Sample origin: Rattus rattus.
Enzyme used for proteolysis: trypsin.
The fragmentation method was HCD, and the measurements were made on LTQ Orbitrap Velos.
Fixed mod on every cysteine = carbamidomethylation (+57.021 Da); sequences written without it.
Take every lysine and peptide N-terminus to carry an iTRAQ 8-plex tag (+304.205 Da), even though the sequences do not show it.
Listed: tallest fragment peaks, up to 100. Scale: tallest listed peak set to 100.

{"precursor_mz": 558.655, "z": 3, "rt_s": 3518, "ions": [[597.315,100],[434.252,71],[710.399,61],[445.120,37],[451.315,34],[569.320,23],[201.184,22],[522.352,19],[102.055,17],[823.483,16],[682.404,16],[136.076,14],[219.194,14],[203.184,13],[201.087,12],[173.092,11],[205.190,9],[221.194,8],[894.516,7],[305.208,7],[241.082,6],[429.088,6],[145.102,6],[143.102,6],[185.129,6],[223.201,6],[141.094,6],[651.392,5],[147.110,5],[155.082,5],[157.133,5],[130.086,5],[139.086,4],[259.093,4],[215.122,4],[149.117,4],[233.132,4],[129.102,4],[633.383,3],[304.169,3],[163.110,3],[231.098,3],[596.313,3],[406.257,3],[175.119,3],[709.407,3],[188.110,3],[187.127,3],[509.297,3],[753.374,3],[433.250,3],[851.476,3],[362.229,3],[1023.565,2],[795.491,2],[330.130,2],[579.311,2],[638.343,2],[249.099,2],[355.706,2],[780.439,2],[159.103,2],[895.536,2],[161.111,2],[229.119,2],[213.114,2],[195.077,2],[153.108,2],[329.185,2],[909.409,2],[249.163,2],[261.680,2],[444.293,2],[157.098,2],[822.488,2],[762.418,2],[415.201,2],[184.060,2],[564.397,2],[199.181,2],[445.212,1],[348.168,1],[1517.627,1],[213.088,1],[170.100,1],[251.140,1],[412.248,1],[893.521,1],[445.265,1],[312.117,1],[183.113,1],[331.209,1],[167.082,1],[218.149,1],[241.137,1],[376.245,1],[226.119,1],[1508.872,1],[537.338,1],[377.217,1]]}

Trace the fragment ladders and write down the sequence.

The 3+ precursor at m/z 558.655 corresponds to a neutral mass of 1672.943 Da.

From the C-terminus, the y series, with water plus one proton (19.018) as its origin:
y1 451.315: +432.297 = K(+304.21)
y2 522.352: +71.037 = A
y3 651.392: +129.040 = E
y4 780.439: +129.047 = E
y5 851.476: +71.037 = A
Beyond the last y ion, up to the whole peptide (MH+): 822.47 = an unresolved gap

Beginning at a proton (1.007), read the b ions from the N-terminus:
b1 434.252: +433.245 = E with the terminal +304.21
b2 597.315: +163.063 = Y
b3 710.399: +113.084 = L/I
b4 823.483: +113.084 = L/I
b5 894.516: +71.033 = A
b6 1023.565: +129.049 = E
Last b -> MH+ - H2O (whole peptide): 632.37 = an unresolved gap

The peptide in the match is EYILAEEAK, at 1672.950 Da by calculation. The steps do not tell L from I, so the letters chosen there are not shown by the ladders.

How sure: secure
Peaks accounted for: 451.315 is y1, 522.352 is y2, 261.680 is y2^2, 651.392 is y3, 780.439 is y4, 851.476 is y5, 434.252 is b1, 597.315 is b2, 710.399 is b3, 823.483 is b4, 894.516 is b5, 1023.565 is b6, 633.383 is y3-H2O, 762.418 is y4-H2O, 579.311 is b2-H2O, 406.257 is a1, 569.320 is a2, 682.404 is a3, 795.491 is a4, 157.133 is int(LA-CO), 173.092 is int(AE-CO), 185.129 is int(LA), 201.087 is int(AE), 231.098 is int(EE-CO), 241.082 is int(EE-H2O), 259.093 is int(EE), 312.117 is int(AEE-H2O), 330.130 is int(AEE), 102.055 is immonium E, 136.076 is immonium Y, 305.208 is cleaved tag